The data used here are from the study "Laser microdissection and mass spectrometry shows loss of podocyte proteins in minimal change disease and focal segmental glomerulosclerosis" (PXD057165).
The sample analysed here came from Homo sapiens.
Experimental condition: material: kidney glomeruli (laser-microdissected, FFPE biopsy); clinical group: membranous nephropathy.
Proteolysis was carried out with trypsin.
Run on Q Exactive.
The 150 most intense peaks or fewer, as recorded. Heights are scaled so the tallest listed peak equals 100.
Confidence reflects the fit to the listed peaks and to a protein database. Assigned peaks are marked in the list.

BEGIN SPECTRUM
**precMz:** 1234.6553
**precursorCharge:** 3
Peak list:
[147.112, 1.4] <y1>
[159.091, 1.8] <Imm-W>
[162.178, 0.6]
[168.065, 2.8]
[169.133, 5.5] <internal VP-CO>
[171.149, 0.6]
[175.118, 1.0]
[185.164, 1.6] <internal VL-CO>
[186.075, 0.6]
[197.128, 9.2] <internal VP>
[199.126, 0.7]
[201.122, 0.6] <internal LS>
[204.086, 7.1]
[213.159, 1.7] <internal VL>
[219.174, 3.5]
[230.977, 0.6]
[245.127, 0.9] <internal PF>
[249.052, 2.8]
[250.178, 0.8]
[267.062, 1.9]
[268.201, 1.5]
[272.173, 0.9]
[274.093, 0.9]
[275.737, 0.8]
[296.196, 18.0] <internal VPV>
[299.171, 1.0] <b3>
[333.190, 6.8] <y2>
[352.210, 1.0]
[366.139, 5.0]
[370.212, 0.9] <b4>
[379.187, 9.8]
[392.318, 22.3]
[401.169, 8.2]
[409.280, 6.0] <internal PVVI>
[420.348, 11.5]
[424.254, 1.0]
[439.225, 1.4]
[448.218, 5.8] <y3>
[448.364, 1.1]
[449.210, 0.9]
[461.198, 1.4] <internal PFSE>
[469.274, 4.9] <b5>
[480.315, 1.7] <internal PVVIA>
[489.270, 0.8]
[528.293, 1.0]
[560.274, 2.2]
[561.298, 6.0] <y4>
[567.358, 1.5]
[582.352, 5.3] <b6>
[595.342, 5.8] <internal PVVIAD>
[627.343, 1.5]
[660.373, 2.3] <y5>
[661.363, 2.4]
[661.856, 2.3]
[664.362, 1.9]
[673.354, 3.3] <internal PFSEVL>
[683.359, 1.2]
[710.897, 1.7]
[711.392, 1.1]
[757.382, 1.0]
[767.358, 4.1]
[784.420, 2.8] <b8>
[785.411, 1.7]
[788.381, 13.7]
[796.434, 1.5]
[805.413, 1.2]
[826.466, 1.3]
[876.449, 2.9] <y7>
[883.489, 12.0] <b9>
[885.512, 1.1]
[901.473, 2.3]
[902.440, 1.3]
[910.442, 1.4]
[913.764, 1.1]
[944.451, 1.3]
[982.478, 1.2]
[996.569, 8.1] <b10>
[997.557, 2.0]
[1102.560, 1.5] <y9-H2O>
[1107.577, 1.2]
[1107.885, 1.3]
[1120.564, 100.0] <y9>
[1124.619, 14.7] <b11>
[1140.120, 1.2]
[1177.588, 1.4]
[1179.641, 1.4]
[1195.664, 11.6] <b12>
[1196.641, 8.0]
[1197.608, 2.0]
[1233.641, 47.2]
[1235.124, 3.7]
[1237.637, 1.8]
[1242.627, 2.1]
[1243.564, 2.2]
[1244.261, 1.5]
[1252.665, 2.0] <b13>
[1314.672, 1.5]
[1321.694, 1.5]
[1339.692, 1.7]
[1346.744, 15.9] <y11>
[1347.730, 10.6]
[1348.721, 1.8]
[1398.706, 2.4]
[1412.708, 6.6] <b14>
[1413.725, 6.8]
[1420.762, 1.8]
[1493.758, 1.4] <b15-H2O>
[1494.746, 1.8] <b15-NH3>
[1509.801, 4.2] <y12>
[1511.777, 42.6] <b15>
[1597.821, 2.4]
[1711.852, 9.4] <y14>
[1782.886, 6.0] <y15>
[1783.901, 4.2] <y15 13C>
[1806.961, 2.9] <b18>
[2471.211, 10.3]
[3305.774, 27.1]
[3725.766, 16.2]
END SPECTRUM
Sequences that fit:
1. LGQAVLSDVLQAGC(cam)VPVVIADSYILPFSEVLDWK	near certain, 99%
Formula: C171H269N39O50S | Calculated monoisotopic mass: 3700.9426 Da | Explained intensity: 53% | Backbone bonds with an ion: 24 of 33 | Stretches of unproven order: L1-Q3, S7-D8, P16-V18, D21-S22, P26-F27, S28-E29